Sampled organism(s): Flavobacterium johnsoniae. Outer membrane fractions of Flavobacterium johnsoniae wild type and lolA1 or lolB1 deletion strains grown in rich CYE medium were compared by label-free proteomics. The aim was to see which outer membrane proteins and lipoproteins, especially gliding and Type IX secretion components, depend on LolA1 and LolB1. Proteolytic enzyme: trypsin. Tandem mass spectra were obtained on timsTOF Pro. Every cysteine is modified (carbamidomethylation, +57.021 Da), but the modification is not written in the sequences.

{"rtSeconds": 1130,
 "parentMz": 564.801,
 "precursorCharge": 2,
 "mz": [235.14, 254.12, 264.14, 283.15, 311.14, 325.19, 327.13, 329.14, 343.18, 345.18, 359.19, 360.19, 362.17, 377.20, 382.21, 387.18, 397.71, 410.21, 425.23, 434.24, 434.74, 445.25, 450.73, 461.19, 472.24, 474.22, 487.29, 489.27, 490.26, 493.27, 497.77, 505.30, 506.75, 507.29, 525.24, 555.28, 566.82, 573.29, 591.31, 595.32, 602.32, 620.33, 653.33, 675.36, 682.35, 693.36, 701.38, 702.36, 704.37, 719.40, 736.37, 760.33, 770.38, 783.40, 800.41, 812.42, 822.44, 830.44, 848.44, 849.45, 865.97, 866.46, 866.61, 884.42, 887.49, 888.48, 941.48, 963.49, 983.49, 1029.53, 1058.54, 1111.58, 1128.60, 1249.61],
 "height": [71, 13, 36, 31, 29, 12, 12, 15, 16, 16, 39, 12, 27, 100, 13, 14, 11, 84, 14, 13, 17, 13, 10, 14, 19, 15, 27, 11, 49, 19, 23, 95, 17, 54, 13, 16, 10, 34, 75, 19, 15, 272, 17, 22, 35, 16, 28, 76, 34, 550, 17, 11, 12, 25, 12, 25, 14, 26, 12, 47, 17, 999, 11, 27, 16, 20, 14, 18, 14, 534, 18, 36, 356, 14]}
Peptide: VYFVDKTEK (confident)
Mods: none
Share of listed intensity explained: 74%
Backbone bonds with an ion: 6 of 8
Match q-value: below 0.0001
Protein match: DEAD-box ATP-dependent RNA helicase RhpA (SAMN05444388_10243, A0A1M5ICJ9)
Protein positions: 224-232
Taxon: Flavobacterium johnsoniae
Observed mass: 1127.587 Da
Order taken from the database: T7-K9
Labelled peaks: 235.14 a2, 283.15 int YF-CO, 311.14 int YF, 345.18 int DKT, 359.19 y3-H2O, 362.17 int FVD, 377.20 y3, 382.21 a3, 410.21 b3, 487.29 y4-H2O, 505.30 y4, 506.75 y8-NH3²⁺, 525.24 int YFVD, 602.32 y5-H2O, 620.33 y5, 701.38 y6-H2O, 719.40 y6, 848.44 y7-H2O, 866.46 y7, 1029.53 y8, 1128.60 precursor